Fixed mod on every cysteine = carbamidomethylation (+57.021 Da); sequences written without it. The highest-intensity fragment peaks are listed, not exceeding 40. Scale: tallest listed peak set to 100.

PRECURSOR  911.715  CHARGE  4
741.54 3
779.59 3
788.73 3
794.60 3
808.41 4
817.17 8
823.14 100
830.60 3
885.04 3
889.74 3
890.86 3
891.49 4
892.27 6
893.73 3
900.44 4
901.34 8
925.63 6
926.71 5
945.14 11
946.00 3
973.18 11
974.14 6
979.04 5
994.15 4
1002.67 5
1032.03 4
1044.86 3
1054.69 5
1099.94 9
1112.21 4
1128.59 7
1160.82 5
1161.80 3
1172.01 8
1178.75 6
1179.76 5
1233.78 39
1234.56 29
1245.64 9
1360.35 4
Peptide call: ALLTLQATLPGVPFNYYGNEIGMTDHPTLSAPNK (0.60)
Measured neutral mass: 3642.831 Da
Fragment ions:
ion	m/z
y22 3+	823.14
y17 2+	891.49
y25-H2O 3+	901.34
b9	925.63
y26 3+	945.14
y18 2+	973.18
y19 2+	1054.69
b12	1178.75
b12 13C	1179.76
y22 2+	1233.78
y25 2+	1360.35

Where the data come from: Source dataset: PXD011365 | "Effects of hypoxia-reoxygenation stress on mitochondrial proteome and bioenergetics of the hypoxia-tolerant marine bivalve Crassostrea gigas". Organism of origin: Magallana gigas. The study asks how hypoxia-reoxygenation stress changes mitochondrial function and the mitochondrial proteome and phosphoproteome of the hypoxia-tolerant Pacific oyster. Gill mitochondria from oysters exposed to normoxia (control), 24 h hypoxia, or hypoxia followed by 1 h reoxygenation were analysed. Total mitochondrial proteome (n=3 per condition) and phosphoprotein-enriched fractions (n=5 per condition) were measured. The proteins had been digested by trypsin. MS2 resolution: low (0.5 m/z tolerance).